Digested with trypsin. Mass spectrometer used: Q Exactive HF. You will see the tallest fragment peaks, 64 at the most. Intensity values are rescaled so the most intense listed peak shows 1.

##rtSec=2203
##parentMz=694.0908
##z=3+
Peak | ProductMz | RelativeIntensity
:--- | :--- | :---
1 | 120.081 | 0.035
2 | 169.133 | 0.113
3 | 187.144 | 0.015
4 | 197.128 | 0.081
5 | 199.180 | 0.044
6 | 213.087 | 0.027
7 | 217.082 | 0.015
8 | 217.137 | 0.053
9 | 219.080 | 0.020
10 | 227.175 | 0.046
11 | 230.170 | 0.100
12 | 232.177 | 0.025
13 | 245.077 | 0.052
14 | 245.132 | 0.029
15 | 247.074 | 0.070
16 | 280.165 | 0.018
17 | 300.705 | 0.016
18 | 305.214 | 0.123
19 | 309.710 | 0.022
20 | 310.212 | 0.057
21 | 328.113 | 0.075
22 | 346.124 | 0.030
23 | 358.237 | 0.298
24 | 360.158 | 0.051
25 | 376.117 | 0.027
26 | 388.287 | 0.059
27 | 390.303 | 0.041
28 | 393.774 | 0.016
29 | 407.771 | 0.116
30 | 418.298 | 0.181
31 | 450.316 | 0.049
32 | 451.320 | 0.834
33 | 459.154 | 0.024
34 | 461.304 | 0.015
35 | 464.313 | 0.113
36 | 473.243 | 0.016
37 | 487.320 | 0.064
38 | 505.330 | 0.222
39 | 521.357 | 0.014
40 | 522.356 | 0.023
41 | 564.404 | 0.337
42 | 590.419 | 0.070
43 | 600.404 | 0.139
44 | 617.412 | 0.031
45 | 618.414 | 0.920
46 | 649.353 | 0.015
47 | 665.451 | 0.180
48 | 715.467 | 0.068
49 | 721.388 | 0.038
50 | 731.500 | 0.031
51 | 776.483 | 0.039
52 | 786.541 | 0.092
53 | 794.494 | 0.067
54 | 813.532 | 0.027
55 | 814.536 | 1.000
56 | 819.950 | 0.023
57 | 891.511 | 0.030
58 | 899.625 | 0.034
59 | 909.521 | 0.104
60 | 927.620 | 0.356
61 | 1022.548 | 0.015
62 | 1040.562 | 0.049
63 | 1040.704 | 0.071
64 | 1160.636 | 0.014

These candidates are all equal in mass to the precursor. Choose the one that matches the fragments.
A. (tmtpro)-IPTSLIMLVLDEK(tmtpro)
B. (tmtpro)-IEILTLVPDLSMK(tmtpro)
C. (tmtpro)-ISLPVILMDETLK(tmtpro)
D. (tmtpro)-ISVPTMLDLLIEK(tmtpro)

(tmtpro)-ISLPVILMDETLK(tmtpro) (C). The b and y ions that match come to 2 for A, 2 for B, 13 for C and 3 for D.

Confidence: firm
Assigned peaks:
m/z 451.320: y1
m/z 564.404: y2
m/z 665.451: y3
m/z 794.494: y4
m/z 909.521: y5
m/z 1040.562: y6
m/z 418.298: b1
m/z 505.330: b2
m/z 618.414: b3
m/z 715.467: b4
m/z 814.536: b5
m/z 927.620: b6
m/z 1040.704: b7
m/z 776.483: y4-H2O
m/z 891.511: y5-H2O
m/z 1022.548: y6-H2O
m/z 487.320: b2-H2O
m/z 600.404: b3-H2O
m/z 390.303: a1
m/z 590.419: a3
m/z 786.541: a5
m/z 899.625: a6
m/z 169.133: PV-CO internal
m/z 197.128: PV internal
m/z 199.180: IL-CO internal
m/z 217.082: DE-CO internal
m/z 217.137: LM-CO internal
m/z 219.080: MD-CO internal
m/z 227.175: IL internal
m/z 245.077: DE internal
m/z 245.132: LM internal
m/z 247.074: MD internal
m/z 310.212: LPV internal
m/z 328.113: DET-H2O internal
m/z 346.124: DET internal
m/z 360.158: LMD internal
m/z 376.117: MDE internal
m/z 473.243: ILMD internal
m/z 305.214: whole tag